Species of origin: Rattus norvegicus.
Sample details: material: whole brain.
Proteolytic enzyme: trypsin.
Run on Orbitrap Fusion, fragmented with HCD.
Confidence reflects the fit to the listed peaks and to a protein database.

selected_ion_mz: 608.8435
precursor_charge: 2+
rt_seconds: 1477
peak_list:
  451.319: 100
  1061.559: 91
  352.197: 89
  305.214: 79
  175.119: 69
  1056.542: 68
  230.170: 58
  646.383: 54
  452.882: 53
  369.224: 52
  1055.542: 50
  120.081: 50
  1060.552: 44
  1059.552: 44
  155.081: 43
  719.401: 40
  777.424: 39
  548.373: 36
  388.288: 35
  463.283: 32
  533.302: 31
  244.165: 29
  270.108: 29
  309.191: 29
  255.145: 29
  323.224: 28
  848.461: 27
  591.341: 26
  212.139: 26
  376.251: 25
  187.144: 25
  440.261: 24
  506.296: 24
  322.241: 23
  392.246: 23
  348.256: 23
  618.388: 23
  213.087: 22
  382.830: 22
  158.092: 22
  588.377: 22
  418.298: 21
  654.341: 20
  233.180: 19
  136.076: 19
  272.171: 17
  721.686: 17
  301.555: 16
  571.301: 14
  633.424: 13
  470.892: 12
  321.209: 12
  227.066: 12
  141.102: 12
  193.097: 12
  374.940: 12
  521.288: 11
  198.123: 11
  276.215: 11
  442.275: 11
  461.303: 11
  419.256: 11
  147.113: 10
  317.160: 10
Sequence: [TMTpro]-NNLMAPPR [0.99]
Backbone bonds with an ion: 7 of 7; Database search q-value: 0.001; Neutral mass: 1215.672 Da
Peak labels:
| m/z | ion |
|---|---|
| 352.197 | y3-NH3+ |
| 305.214 | cleaved tag |
| 175.119 | y1+ |
| 646.383 | b3+ |
| 369.224 | y3+ |
| 777.424 | b4+ |
| 533.302 | b2+ |
| 255.145 | y2-NH3+ |
| 848.461 | b5+ |
| 440.261 | y4+ |
| 618.388 | a3+ |
| 158.092 | y1-NH3+ |
| 272.171 | y2+ |
| 571.301 | y5+ |
| 419.256 | b1+ |